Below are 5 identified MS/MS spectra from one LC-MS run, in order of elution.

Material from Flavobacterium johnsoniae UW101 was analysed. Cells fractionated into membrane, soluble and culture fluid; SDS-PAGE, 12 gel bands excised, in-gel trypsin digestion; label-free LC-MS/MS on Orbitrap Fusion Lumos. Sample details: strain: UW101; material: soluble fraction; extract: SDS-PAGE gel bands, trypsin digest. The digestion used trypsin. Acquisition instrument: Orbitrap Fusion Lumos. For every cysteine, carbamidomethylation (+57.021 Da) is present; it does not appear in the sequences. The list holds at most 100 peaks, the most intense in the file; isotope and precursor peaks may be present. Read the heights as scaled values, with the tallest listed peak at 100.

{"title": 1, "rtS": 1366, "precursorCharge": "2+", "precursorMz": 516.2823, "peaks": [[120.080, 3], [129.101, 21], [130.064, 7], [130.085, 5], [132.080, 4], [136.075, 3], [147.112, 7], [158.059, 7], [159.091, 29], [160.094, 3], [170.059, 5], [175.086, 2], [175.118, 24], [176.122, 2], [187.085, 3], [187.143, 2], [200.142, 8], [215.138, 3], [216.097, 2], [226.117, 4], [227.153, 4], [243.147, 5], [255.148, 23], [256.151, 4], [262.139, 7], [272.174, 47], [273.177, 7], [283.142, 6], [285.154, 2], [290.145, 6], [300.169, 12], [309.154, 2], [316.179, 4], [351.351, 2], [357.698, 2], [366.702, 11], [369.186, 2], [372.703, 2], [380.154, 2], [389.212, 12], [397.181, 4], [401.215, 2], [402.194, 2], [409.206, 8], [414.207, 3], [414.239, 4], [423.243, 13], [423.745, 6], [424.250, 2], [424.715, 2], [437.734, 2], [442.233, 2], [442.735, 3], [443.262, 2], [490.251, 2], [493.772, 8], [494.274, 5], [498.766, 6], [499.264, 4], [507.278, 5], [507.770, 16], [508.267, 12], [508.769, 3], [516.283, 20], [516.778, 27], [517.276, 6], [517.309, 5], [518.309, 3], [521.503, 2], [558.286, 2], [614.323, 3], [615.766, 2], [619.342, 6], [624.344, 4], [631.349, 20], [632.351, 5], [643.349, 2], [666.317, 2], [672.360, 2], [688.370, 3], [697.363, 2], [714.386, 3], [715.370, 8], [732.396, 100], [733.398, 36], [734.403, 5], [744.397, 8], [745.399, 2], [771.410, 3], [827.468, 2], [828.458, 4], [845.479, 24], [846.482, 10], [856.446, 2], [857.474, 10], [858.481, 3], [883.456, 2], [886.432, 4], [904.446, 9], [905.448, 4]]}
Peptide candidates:
- WLTNKVDR | high, 99%
Molecular formula: C46H74N14O13
Intensity explained: 61%
Protein: Phosphoribosylformylglycinamidine synthase (purL, A5FAQ1)
Interpreted peaks: 175.118 [y1], 290.145 [y2], 389.212 [y3], 631.349 [y5], 316.179 [y5(2+)], 732.396 [y6], 366.702 [y6(2+)], 845.479 [y7], 423.243 [y7(2+)], 300.169 [b2], 401.215 [b3], 643.349 [b5], 614.323 [y5-17], 714.386 [y6-18], 715.370 [y6-17], 357.698 [y6-18(2+)], 827.468 [y7-18], 828.458 [y7-17], 414.239 [y7-18(2+)], 272.174 [a2], 507.278 [precursor-18(2+)], 507.770 [precursor-17(2+)], 516.283 [precursor(2+)], 187.143 [int. LT-28], 215.138 [int. LT], 216.097 [int. TN], 443.262 [int. TNKV], 159.091 [immonium W], 160.094 [immonium W iso1], 176.122 [y1 iso1], 273.177 [a2 iso1], 423.745 [y7(2+) iso1], 424.250 [y7(2+) iso2], 508.267 [precursor-17(2+) iso1], 508.769 [precursor-17(2+) iso2], 632.351 [y5 iso1], 733.398 [y6 iso1], 734.403 [y6 iso2], 846.482 [y7 iso1]

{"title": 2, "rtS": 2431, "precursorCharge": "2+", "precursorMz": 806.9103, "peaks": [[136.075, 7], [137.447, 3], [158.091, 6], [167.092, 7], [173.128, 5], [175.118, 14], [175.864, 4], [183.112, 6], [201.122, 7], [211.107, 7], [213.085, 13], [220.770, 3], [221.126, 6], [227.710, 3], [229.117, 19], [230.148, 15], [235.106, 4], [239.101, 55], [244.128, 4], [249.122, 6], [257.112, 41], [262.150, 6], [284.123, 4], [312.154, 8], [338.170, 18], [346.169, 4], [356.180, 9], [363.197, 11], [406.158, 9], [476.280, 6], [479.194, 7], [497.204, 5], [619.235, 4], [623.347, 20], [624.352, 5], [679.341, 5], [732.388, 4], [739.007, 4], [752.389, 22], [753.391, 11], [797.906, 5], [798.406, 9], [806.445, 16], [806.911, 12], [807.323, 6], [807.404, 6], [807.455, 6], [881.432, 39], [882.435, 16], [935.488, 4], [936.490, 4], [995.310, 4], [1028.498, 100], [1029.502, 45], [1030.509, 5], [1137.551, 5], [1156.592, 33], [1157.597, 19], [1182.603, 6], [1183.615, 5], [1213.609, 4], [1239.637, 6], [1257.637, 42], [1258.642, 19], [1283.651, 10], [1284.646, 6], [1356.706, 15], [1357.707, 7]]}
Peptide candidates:
- [Delta:H(2)C(2)]-ETVTKFEEFLTSR | fairly high, 90%
Intensity explained: 78%
Protein: Small ribosomal subunit protein bS6 (rpsF, A5FE77)
Interpreted peaks: 175.118 [y1], 262.150 [y2], 363.197 [y3], 476.280 [y4], 623.347 [y5], 752.389 [y6], 881.432 [y7], 1028.498 [y8], 1156.592 [y9], 1257.637 [y10], 1356.706 [y11], 257.112 [b2], 356.180 [b3], 732.388 [b6], 158.091 [y1-17], 346.169 [y3-17], 1239.637 [y10-18], 239.101 [b2-18], 338.170 [b3-18], 229.117 [a2], 797.906 [precursor-18(2+)], 806.911 [precursor(2+)], 173.128 [int. TV-28], 183.112 [int. TV-18], 201.122 [int. TV], 230.148 [int. TK], 406.158 [int. FEE], 624.352 [y5 iso1], 753.391 [y6 iso1], 798.406 [precursor-18(2+) iso1], 882.435 [y7 iso1], 1029.502 [y8 iso1], 1030.509 [y8 iso2], 1157.597 [y9 iso1], 1258.642 [y10 iso1], 1357.707 [y11 iso1]

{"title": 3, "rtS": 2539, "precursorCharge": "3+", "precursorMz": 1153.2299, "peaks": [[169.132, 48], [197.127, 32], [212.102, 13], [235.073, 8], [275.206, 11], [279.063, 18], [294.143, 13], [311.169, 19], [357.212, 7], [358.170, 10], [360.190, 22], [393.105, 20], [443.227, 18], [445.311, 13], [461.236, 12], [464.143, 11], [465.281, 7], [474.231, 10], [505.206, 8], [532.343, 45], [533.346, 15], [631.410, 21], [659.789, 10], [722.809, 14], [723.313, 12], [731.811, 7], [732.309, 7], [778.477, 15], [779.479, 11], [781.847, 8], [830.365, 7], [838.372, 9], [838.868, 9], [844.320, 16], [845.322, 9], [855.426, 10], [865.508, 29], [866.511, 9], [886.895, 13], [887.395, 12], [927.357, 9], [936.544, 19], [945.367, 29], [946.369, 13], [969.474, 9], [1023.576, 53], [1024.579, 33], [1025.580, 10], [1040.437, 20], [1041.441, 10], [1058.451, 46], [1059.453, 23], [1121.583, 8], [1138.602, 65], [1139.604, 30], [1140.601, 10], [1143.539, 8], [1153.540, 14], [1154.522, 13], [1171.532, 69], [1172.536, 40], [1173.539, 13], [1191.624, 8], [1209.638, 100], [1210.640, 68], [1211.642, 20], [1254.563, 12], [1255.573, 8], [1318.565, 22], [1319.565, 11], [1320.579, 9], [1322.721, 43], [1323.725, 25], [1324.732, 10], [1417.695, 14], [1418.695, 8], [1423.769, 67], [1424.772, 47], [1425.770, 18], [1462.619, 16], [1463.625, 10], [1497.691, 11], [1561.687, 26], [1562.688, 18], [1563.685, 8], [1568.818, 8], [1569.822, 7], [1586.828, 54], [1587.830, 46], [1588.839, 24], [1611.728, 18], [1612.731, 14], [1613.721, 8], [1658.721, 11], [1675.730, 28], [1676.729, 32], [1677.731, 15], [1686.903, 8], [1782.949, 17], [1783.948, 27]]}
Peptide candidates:
- DM[Dioxidation]NAGSVHTLIM[Oxidation]SGVNPVYTLADSASFVSGLKK | fairly high, 85%
- other | very low, 15%
Molecular formula: C149H241N39O51S2
Intensity explained: 93%
Protein: 4Fe-4S ferredoxin, iron-sulfur binding domain protein (Fjoh_1635, A5FJF2)
Interpreted peaks: 275.206 [y2], 445.311 [y4], 532.343 [y5], 631.410 [y6], 778.477 [y7], 865.508 [y8], 936.544 [y9], 1023.576 [y10], 1138.602 [y11], 1209.638 [y12], 1322.721 [y13], 1423.769 [y14], 1586.828 [y15], 1782.949 [y17], 279.063 [b2], 393.105 [b3], 464.143 [b4], 844.320 [b8], 945.367 [b9], 1058.451 [b10], 1171.532 [b11], 1318.565 [b12], 659.789 [b12(2+)], 1462.619 [b14], 731.811 [b14(2+)], 1561.687 [b15], 1675.730 [b16], 838.372 [b16(2+)], 886.895 [b17(2+)], 1121.583 [y11-17], 1191.624 [y12-18], 1568.818 [y15-18], 927.357 [b9-18], 1040.437 [b10-18], 1254.563 [b12-64], 722.809 [b14-18(2+)], 1497.691 [b15-64], 1611.728 [b16-64], 1143.539 [a11], 169.132 [int. PV-28], 197.127 [int. PV], 212.102 [int. NP], 235.073 [int. M[Oxidation]S], 311.169 [int. VNP], 357.212 [int. VSGL], 358.170 [int. SGVN], 360.190 [int. PVY], 461.236 [int. LIM[Oxidation]S], 465.281 [int. HTLI], 474.231 [int. NPVY], 533.346 [y5 iso1], 723.313 [b14-18(2+) iso1], 732.309 [b14(2+) iso1], 779.479 [y7 iso1], 838.868 [b16(2+) iso1], 845.322 [b8 iso1], 866.511 [y8 iso1], 887.395 [b17(2+) iso1], 946.369 [b9 iso1], 1024.579 [y10 iso1], 1025.580 [y10 iso2], 1041.441 [b10-18 iso1], 1059.453 [b10 iso1], 1139.604 [y11 iso1], 1140.601 [y11 iso2], 1172.536 [b11 iso1], 1173.539 [b11 iso2], 1210.640 [y12 iso1], 1211.642 [y12 iso2], 1255.573 [b12-64 iso1], 1319.565 [b12 iso1], 1320.579 [b12 iso2], 1323.725 [y13 iso1], 1324.732 [y13 iso2], 1424.772 [y14 iso1], 1425.770 [y14 iso2], 1463.625 [b14 iso1], 1562.688 [b15 iso1], 1563.685 [b15 iso2], 1569.822 [y15-18 iso1], 1587.830 [y15 iso1], 1588.839 [y15 iso2], 1612.731 [b16-64 iso1], 1613.721 [b16-64 iso2], 1676.729 [b16 iso1], 1677.731 [b16 iso2], 1783.948 [y17 iso1]

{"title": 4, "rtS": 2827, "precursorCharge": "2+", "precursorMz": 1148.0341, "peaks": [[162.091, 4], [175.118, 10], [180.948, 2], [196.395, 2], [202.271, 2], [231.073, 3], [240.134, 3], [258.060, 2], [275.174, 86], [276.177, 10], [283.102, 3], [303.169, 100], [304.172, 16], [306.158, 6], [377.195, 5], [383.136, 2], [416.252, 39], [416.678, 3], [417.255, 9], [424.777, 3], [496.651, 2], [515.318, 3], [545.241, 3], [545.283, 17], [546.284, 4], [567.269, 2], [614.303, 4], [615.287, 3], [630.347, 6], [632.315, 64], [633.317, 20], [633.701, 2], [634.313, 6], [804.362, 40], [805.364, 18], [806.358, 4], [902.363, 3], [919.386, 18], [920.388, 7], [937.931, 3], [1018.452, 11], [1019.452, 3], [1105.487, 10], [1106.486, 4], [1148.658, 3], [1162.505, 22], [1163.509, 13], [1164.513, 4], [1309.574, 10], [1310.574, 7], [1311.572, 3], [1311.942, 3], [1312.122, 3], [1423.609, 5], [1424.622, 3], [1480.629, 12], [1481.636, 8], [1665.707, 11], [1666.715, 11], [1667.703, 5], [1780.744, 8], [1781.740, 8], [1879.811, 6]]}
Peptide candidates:
- [Delta:H(2)C(2)]-YLLVDGQGNFGSVDGDSPAAMR | fairly high, 85%
- other | very low, 15%
Intensity explained: 92%
Protein: DNA gyrase subunit A (gyrA, A5FGR8)
Interpreted peaks: 175.118 [y1], 306.158 [y2], 377.195 [y3], 545.283 [y5], 632.315 [y6], 804.362 [y8], 919.386 [y9], 1018.452 [y10], 1105.487 [y11], 1162.505 [y12], 1309.574 [y13], 1423.609 [y14], 1480.629 [y15], 1665.707 [y17], 1780.744 [y18], 1879.811 [y19], 303.169 [b2], 416.252 [b3], 515.318 [b4], 630.347 [b5], 614.303 [y6-18], 615.287 [y6-17], 902.363 [y9-17], 162.091 [a1], 275.174 [a2], 240.134 [int. PAA], 276.177 [a2 iso1], 304.172 [b2 iso1], 417.255 [b3 iso1], 546.284 [y5 iso1], 633.317 [y6 iso1], 805.364 [y8 iso1], 920.388 [y9 iso1], 1019.452 [y10 iso1], 1106.486 [y11 iso1], 1163.509 [y12 iso1], 1164.513 [y12 iso2], 1310.574 [y13 iso1], 1311.572 [y13 iso2], 1424.622 [y14 iso1], 1481.636 [y15 iso1], 1666.715 [y17 iso1], 1781.740 [y18 iso1]

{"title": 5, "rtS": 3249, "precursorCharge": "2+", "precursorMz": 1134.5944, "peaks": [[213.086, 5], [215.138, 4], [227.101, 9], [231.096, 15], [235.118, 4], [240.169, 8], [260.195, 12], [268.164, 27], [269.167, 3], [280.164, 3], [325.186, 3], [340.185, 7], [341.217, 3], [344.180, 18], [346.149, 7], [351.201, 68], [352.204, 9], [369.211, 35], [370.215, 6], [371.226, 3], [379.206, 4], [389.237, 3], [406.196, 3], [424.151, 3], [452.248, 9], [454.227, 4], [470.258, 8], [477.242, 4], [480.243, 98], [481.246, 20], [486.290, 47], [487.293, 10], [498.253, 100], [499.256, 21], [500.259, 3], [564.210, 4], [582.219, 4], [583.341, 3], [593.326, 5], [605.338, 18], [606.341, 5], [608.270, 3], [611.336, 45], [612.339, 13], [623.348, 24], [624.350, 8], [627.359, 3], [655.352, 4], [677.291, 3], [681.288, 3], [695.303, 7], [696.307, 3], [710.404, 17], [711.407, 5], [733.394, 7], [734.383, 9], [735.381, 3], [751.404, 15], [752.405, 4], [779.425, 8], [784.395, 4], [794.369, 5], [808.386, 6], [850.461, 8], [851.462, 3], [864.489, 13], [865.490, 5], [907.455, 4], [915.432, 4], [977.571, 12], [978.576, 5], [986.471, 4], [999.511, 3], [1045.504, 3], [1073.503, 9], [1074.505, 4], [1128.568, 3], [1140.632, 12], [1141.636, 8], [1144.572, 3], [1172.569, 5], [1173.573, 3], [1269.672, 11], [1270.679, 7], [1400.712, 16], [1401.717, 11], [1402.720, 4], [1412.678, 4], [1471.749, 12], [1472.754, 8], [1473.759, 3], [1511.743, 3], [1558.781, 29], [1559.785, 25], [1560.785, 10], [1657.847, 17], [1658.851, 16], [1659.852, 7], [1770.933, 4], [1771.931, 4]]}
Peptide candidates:
- [Delta:H(2)C(2)]-AGITEIVSAMEYLIQHPEIK | fairly high, 90%
Intensity explained: 89%
Protein: Peptidase T (pepT, A5FHU2)
Interpreted peaks: 260.195 [y2], 389.237 [y3], 486.290 [y4], 623.348 [y5], 751.404 [y6], 864.489 [y7], 977.571 [y8], 1140.632 [y9], 1269.672 [y10], 1400.712 [y11], 1471.749 [y12], 1558.781 [y13], 1657.847 [y14], 1770.933 [y15], 268.164 [b3], 369.211 [b4], 498.253 [b5], 611.336 [b6], 710.404 [b7], 999.511 [b10], 371.226 [y3-18], 605.338 [y5-18], 733.394 [y6-18], 734.383 [y6-17], 351.201 [b4-18], 480.243 [b5-18], 593.326 [b6-18], 779.425 [b8-18], 850.461 [b9-18], 240.169 [a3], 341.217 [a4], 470.258 [a5], 583.341 [a6], 213.086 [int. TE-18], 215.138 [int. IT], 227.101 [int. PE], 231.096 [int. TE], 235.118 [int. HP], 340.185 [int. PEI], 344.180 [int. ITE], 379.206 [int. IQH], 406.196 [int. EYL], 424.151 [int. MEY], 477.242 [int. HPEI], 269.167 [b3 iso1], 352.204 [b4-18 iso1], 370.215 [b4 iso1], 481.246 [b5-18 iso1], 487.293 [y4 iso1], 499.256 [b5 iso1], 500.259 [b5 iso2], 606.341 [y5-18 iso1], 612.339 [b6 iso1], 624.350 [y5 iso1], 711.407 [b7 iso1], 735.381 [y6-17 iso1], 752.405 [y6 iso1], 851.462 [b9-18 iso1], 865.490 [y7 iso1], 978.576 [y8 iso1], 1141.636 [y9 iso1], 1270.679 [y10 iso1], 1401.717 [y11 iso1], 1402.720 [y11 iso2], 1472.754 [y12 iso1], 1473.759 [y12 iso2], 1559.785 [y13 iso1], 1560.785 [y13 iso2], 1658.851 [y14 iso1], 1659.852 [y14 iso2], 1771.931 [y15 iso1]